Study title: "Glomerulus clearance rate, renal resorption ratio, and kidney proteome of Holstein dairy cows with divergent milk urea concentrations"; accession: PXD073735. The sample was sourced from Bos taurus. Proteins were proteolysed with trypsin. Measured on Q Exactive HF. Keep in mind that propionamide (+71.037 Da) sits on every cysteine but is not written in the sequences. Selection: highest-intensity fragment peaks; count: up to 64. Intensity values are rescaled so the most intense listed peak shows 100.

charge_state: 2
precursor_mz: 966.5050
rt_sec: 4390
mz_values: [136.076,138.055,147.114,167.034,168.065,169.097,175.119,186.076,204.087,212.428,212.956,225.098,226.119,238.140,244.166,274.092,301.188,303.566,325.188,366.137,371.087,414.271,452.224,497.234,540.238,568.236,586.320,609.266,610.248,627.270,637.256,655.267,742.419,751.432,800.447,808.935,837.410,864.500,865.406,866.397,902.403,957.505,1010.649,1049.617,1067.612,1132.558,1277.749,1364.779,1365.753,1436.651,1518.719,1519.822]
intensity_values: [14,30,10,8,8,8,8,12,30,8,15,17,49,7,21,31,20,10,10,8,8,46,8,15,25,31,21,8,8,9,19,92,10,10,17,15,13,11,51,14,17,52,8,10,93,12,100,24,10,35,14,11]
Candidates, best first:
1. SLDDHSPLPGITIGDIGPK (very strong)
Modified residues: none; Chemical formula: C85H138N22O29; Error: -2.4 ppm; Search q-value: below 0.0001; Protein: Acyl-coenzyme A oxidase (ACOX2, A0AAA9TCA5); Residues: 227-245; Species: Bos taurus
Marked peaks: 147.114 y1+; 244.166 y2+; 301.188 y3+; 414.271 y4+; 586.320 y6+; 800.447 y8+; 1067.612 y11+; 1277.749 y13+; 1364.779 y14+; 808.935 y16++; 568.236 b5+; 655.267 b6+; 865.406 b8+; 1132.558 b11+; 742.419 y15-H2O++; 637.256 b6-H2O+; 540.238 a5+; 627.270 a6+; 837.410 a8+; 957.505 prec-H2O++; 225.098 int(HS)